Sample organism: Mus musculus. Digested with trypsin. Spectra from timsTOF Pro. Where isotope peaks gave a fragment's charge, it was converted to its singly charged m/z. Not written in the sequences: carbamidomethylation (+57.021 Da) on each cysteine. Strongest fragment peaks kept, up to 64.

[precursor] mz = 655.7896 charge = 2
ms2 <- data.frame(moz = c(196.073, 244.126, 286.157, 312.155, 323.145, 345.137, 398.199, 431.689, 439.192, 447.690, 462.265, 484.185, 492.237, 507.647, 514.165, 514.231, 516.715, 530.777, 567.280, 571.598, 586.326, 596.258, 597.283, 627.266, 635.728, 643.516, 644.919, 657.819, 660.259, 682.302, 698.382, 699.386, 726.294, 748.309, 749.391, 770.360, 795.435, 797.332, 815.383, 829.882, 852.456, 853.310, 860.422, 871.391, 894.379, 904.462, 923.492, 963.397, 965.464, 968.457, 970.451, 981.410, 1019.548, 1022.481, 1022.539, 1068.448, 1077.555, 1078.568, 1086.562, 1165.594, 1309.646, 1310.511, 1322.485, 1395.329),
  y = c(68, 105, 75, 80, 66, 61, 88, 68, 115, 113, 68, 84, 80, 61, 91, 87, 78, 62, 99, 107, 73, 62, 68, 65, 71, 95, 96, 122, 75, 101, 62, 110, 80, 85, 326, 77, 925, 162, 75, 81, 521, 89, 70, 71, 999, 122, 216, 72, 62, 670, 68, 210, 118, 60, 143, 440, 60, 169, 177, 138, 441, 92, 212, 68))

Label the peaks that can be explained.
m/z 312.155: b3-H2O
m/z 447.690: y8^2
m/z 492.237: y4-H2O
m/z 567.280: y5
m/z 682.302: y6
m/z 726.294: b7-H2O
m/z 797.332: y7
m/z 894.379: y8
m/z 963.397: y9-H2O
m/z 981.410: y9
m/z 1068.448: y10

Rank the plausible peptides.
EISSPDDGFESK (high)

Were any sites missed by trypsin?
There are none.

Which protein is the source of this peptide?
N-acetylated-alpha-linked acidic dipeptidase 2 (Naalad2, Q9CZR2), residues 470 to 481.

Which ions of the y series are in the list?
y5, y6, y7, y8, y9 and y10.